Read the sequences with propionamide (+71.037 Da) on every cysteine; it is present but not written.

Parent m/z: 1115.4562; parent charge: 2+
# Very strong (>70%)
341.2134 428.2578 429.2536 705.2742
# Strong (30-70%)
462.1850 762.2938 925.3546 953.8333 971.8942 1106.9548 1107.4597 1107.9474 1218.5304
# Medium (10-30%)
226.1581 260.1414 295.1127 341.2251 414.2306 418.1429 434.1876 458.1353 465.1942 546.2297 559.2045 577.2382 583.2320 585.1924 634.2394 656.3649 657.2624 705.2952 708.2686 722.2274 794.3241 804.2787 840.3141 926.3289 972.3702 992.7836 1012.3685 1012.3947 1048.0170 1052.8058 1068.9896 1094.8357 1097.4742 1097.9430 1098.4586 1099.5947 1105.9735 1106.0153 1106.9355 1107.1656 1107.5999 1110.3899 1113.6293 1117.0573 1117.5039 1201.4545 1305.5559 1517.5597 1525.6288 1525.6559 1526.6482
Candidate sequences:
* CICNEGYSGEDCSEVSPPK [very strong, 99%]
Precursor mass error: -2.1 ppm | Bonds covered: 9 of 18 | Protein: Tenascin (TNC, P24821) | Observed mass: 2228.898 Da | Order not shown by the fragments: C1-I2, N4-E5, G9-S13, E14-V15, P17-K19
Annotation: 260.14 a2, 341.21 y3, 418.14 internal CNE, 428.26 y4, 434.19 a3, 462.19 b3, 559.20 b4-NH3, 656.36 y6, 705.27 b5, 762.29 b6, 925.35 b7, 971.89 y17²⁺, 1012.39 b8, 1106.95 prec-NH3²⁺, 1107.46 prec-NH3²⁺ isotope, 1218.53 y11, 1305.56 y12, 1525.66 y14, 1526.65 y14 isotope

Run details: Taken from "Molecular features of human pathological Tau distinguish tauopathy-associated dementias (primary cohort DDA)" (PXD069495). Taxonomy: Homo sapiens. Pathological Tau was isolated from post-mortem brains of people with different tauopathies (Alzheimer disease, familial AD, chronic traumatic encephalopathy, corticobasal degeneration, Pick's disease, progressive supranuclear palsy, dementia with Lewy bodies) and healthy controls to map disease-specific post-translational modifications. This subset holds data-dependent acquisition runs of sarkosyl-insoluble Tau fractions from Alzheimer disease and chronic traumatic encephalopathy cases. Proteolytic enzyme: trypsin. Acquisition was done on timsTOF Pro.